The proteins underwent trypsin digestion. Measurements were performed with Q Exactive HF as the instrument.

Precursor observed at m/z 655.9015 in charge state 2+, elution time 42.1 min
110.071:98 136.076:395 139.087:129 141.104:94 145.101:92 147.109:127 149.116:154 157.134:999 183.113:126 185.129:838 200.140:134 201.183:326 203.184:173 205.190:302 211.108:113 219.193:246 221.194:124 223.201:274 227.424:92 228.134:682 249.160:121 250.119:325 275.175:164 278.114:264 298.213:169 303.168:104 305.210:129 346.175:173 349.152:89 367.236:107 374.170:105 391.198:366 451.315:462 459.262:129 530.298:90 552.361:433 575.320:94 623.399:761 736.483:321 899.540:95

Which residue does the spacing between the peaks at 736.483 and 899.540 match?
Observed difference: 163.057. Matching residue: tyrosine (Y). Residue mass: 163.063.

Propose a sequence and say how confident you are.
AILNYIATK[iTRAQ8plex], probability 99%

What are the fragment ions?
451.315: y1, 552.361: y2, 623.399: y3, 736.483: y4, 899.540: y5, 185.129: b2, 298.213: b3, 575.320: b5, 157.134: a2, 200.140: int. LN-CO, 228.134: int. LN, 250.119: int. NY-CO, 278.114: int. NY, 391.198: int. LNY, 136.076: imm. Y, 305.210: tag ion

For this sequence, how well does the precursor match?
The theoretical m/z is 655.9029, which gives an error of -2.1 ppm.

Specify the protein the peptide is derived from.
Glutathione S-transferase (A0A8C2P869), residues 71 to 79; the same sequence is also encoded elsewhere (other genes: 4).

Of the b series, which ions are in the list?
b2, b3 and b5.